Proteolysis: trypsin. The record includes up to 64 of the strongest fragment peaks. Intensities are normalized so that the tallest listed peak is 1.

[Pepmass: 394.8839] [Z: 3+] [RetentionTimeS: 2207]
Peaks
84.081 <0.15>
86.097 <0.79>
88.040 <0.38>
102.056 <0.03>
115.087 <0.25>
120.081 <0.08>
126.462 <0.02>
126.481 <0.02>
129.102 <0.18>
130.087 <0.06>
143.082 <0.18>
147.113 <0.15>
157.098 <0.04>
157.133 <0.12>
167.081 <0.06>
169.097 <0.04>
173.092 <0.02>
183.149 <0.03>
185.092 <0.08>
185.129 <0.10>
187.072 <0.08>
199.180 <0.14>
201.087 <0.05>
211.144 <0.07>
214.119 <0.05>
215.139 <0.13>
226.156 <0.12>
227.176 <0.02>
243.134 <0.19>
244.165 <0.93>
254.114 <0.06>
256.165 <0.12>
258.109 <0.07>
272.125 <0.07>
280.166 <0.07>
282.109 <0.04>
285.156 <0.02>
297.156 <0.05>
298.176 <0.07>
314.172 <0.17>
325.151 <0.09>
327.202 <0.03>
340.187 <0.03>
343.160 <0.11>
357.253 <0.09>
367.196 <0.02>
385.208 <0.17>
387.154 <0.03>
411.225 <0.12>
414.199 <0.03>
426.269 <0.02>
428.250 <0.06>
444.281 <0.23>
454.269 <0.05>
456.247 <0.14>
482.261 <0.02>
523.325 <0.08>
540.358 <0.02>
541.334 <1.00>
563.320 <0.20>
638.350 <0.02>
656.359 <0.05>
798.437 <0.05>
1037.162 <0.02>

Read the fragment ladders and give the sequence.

The precursor is at m/z 394.8839, its charge is 3+, and its neutral mass is 1181.630 Da.

y series (read from the C-terminus; start 19.018, water plus a proton):
y1 147.113: +128.095 = K
y2 244.165: +97.052 = P
y3 357.253: +113.088 = L/I
y4 444.281: +87.028 = S
y5 541.334: +97.053 = P
y6 656.359: +115.025 = D
y8 798.437: +142.078 = a gap consistent with A + A
Delta (MH+ - last y): 384.20 = unidentified residues

b series, read from the N-terminus, beginning at a proton (1.007):
b2 143.082: +142.075 = a gap consistent with A + A
b3 256.165: +113.083 = L/I
b4 385.208: +129.043 = E
b5 456.247: +71.039 = A

Across the two ladders, b 456.247 to the complement of y 656.359: 71.04 = A

From these steps alone: (142.075 Da)LEAADPSLPK. Read L as L or I.

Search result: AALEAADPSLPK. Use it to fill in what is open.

AA weighs 142.074, for the gap of 142.075.
Peptide mass: 1181.629 Da (calculated).

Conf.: firm
Marked peaks:
y5	541.334
y2	244.165
imm(L/I)	86.097
imm(D)	88.040
a2	115.087
y4	444.281
int LE	243.134
b2	143.082
y1-H2O	129.102
b4	385.208
int ALE	314.172
y1	147.113
imm(K-NH3)	84.081
b5	456.247
int LE-CO	215.139
int AL-CO	157.133
y2-H2O	226.156
b3	256.165
int AL	185.129
y3	357.253
y5-H2O	523.325
int AD	187.072
int PS	185.092
int LP	211.144
int PSL	298.176
int PSL-H2O	280.166
int EAA	272.125
int AAD	258.109
int PS-H2O	167.081
a5	428.250
int EAA-H2O	254.114
y1-NH3	130.087
y8	798.437
y6	656.359
int EA	201.087
int PS-CO	157.098
imm(E)	102.056
int EAAD	387.154
int LP-CO	183.149
int EA-CO	173.092
b4-H2O	367.196
y6-H2O	638.350
y4-H2O	426.269